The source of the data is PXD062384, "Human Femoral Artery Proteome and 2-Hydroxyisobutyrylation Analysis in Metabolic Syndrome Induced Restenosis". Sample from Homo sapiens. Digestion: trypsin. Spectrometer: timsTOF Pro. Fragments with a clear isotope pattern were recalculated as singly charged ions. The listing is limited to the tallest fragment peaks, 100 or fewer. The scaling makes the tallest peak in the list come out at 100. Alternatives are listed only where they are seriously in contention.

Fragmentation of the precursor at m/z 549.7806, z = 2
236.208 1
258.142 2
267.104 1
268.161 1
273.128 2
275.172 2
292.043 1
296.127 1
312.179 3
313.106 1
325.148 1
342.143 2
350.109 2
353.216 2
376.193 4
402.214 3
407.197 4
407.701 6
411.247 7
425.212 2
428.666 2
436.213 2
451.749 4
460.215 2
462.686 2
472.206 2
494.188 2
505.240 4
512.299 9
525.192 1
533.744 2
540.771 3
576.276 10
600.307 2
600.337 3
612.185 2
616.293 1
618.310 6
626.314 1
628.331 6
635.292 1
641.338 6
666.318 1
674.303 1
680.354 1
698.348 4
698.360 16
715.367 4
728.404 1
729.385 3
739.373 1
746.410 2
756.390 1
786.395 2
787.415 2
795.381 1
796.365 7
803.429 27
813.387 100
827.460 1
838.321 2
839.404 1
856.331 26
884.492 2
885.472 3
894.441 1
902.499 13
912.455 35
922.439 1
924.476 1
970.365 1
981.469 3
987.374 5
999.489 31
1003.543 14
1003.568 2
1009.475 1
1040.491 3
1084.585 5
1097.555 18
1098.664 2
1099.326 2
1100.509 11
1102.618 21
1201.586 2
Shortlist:
- VSVN(+0.98)GETVHR [99%]
Monoisotopic mass: 1097.5465 Da | Precursor mass error: +0.1 ppm | Bonds covered: 8 of 9 | From protein: LIM and calponin homology domains-containing protein 1 (LIMCH1, Q9UPQ0) | Residues: 560-569 | Species: Homo sapiens | Stretches of unproven order: H9-R10
Assigned peaks: y7 = 813.387 | y8 = 912.455 | y9 = 999.489 | y6 = 698.360 | y4 = 512.299 | y3 = 411.247 | y7-NH3 = 796.365 | y5 = 641.338 | y7 2+ = 407.197 | y9-H2O = 981.469 | y2 = 312.179 | y7-H2O = 795.381 | y8-H2O = 894.441 | y6-H2O = 680.354